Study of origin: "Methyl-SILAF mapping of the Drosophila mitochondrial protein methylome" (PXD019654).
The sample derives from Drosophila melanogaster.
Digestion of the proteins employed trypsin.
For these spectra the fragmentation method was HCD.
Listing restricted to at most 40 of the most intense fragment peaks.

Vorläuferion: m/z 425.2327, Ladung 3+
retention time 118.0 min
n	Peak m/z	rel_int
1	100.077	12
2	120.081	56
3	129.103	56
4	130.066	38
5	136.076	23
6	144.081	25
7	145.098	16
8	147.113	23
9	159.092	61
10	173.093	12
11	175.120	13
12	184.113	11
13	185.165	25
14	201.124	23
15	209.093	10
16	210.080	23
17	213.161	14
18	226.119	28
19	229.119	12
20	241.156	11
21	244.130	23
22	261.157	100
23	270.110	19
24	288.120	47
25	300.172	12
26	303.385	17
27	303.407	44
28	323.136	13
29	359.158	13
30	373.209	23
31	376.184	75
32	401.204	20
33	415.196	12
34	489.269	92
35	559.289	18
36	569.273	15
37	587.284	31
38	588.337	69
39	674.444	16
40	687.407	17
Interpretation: ATDLWVVIDNK
Chance of being right: 0.99
Calculated monoisotopic mass: 1272.6714 Da; Backbone bonds with an ion: 9 of 10; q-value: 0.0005; Residues whose order the peaks leave open: A1-T2
Fragment annotation: 129.103 y1-18, 145.098 a2, 147.113 y1, 159.092 W immonium, 173.093 b2, 185.165 internal-VI-28, 201.124 internal-DL-28, 213.161 internal-VI, 229.119 internal-DL, 244.130 y2-17, 261.157 y2, 270.110 b3-18, 288.120 b3, 300.172 internal-LW, 359.158 y3-17, 373.209 a4, 376.184 y3, 401.204 b4, 415.196 internal-DLW, 489.269 y4, 559.289 a5, 569.273 b5-18, 587.284 b5, 588.337 y5, 687.407 y6